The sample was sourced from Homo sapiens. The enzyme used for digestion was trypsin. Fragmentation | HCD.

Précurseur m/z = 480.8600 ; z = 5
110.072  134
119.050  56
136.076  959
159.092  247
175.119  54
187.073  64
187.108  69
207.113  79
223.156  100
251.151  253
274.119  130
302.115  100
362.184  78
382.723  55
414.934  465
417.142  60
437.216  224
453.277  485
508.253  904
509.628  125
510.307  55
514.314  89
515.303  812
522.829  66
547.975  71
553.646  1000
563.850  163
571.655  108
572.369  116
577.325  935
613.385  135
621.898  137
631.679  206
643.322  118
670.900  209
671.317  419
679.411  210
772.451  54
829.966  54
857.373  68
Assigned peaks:
175.119  y1
522.829  y8 2+
572.369  y9 2+
621.898  y10 2+
414.934  y10 3+
679.411  y11 2+
453.277  y11 3+
772.451  y12 2+
515.303  y12 3+
829.966  y13 2+
553.646  y13 3+
577.325  y14 3+
631.679  y15 3+
251.151  b2
437.216  b4
508.253  b5
671.317  b6
514.314  y8-NH3 2+
563.850  y9-NH3 2+
613.385  y10-NH3 2+
670.900  y11-NH3 2+
362.184  b3-H2O
223.156  a2
643.322  a6
187.073  internal-EG
274.119  internal-DW-CO
302.115  internal-DW
417.142  internal-DWD
110.072  imm. H
136.076  imm. Y
159.092  imm. W
Match: HLEGAYADWDVVMSRLRILR
Probability: 0.99
Next best: nothing close
Modifications: none
Formula: C107H170N32O29S
Calculated monoisotopic mass: 2399.2532 Da
Precursor error: +4.3 ppm
Matched intensity: 93%
Order not fixed by the main ion series: H1-L2, E3-G4, M13-L19